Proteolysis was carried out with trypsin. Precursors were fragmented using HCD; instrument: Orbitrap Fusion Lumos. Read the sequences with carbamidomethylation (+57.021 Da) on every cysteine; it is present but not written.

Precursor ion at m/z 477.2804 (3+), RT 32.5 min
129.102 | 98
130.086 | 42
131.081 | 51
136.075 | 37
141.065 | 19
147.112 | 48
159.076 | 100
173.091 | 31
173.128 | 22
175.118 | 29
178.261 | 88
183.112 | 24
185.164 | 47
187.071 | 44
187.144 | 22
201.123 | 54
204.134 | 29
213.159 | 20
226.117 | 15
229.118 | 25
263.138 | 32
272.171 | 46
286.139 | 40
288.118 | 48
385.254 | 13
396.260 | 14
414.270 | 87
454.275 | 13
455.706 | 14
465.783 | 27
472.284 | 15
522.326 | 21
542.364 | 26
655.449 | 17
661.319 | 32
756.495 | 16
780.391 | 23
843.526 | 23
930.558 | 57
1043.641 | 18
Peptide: TGEVLSSTLKPLGK
Chance of being right: 99%
Modified residues: none
Chemical formula: C63H112N16O21
Precursor error: +0.4 ppm
Explained intensity: 71%
Backbone bonds with an ion: 11 of 13
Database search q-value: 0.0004
Residues the ladder does not order: T1-G2, P11-L12
Annotation:
y1-H2O+ 129.10
y1-NH3+ 130.09
a2+ 131.08
b2-H2O+ 141.07
y1+ 147.11
b2+ 159.08
int. LS-CO 173.13
int. LS-H2O 183.11
int. VL-CO 185.16
int. GE 187.07
int. LS 201.12
y2+ 204.13
int. VL 213.16
int. EV 229.12
int. GEV 286.14
b3+ 288.12
y4-H2O+ 396.26
y4+ 414.27
y9++ 465.78
y10++ 522.33
y5+ 542.36
y6+ 655.45
y7+ 756.50
y8+ 843.53
y9+ 930.56
y10+ 1043.64